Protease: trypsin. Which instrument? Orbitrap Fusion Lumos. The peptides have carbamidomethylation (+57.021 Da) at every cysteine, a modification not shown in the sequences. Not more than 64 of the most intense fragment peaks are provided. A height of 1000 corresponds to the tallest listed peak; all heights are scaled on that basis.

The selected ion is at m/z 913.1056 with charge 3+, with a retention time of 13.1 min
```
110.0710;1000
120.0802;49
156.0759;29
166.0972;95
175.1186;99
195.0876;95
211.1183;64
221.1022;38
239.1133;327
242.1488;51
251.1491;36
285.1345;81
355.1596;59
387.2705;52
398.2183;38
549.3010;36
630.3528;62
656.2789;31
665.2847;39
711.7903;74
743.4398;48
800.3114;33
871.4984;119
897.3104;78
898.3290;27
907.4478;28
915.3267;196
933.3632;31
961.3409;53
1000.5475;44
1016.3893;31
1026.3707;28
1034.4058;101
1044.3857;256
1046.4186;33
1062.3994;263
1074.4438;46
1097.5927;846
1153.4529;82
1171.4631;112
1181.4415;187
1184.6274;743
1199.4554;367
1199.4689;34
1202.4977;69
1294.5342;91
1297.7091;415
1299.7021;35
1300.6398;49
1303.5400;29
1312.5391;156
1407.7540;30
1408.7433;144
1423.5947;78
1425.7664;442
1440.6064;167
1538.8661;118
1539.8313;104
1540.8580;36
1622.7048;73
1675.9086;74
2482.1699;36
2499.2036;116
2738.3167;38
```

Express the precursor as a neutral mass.
The value is 2736.295 Da, the product of (m/z − 1.00728) and 3.

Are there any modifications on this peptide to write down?
No modification to report.

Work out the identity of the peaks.
y1 = 175.1186; y3 = 387.2705; y5 = 630.3528; y6 = 743.4398; y7 = 871.4984; y8 = 1000.5475; y9 = 1097.5927; y9^2+ = 549.3010; y10 = 1184.6274; y11 = 1297.7091; y12 = 1425.7664; y13 = 1538.8661; y14 = 1675.9086; y21 = 2499.2036; y22^2+ = 1300.6398; b2 = 239.1133; b7 = 800.3114; b8 = 915.3267; b9 = 1062.3994; b10 = 1199.4554; b11 = 1312.5391; b12 = 1440.6064; y12-H2O = 1407.7540; y12-NH3 = 1408.7433; y21-NH3 = 2482.1699; b2-H2O = 221.1022; b8-H2O = 897.3104; b9-H2O = 1044.3857; b10-H2O = 1181.4415; b11-H2O = 1294.5342; b12-H2O^2+ = 711.7903; b14-H2O = 1622.7048; a2 = 211.1183; a9 = 1034.4058; a10 = 1171.4631; LQ internal = 242.1488; HL internal = 251.1491; FH internal = 285.1345; PEQ internal = 355.1596; FHL internal = 398.2183; immonium H = 110.0710; immonium F = 120.0802

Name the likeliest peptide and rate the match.
HTSTEEDDFHLQLSPEQINEVLR
Probability correct: 0.99

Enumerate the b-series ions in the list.
b2, b7, b8, b9, b10, b11 and b12.

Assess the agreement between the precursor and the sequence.
The calculated m/z is 913.1070, so the error is -1.5 ppm.

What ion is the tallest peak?
m/z: 110.0710 | Ion: immonium H | Description: the immonium ion of histidine